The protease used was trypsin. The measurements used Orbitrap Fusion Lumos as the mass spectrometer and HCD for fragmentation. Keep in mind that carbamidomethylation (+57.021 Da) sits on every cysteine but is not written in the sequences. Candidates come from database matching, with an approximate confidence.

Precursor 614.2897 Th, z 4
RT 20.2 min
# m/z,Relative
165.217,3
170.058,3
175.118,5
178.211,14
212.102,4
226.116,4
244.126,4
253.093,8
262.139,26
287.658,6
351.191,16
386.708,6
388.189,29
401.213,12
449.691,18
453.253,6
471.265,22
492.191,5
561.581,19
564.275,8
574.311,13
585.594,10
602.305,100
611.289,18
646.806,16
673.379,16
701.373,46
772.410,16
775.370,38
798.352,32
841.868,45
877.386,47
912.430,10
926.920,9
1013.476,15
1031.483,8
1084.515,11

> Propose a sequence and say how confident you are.
RVAGSMVASGDMAHATHPNYPER
Conf.: very strong

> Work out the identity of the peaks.
175.118 [y1], 212.102 [internal PN], 351.191 [b7++], 386.708 [b8++], 388.189 [y6++], 401.213 [y3], 453.253 [b5-H2O], 471.265 [b5], 561.581 [y15+++], 564.275 [y4], 574.311 [a6], 602.305 [b6], 611.289 [y10++], 646.806 [y11++], 673.379 [a7], 701.373 [b7], 772.410 [b8], 775.370 [y6], 798.352 [y14++], 841.868 [y15++], 877.386 [y16++], 912.430 [y7], 926.920 [y17++], 1013.476 [y8], 1031.483 [b11], 1084.515 [y9]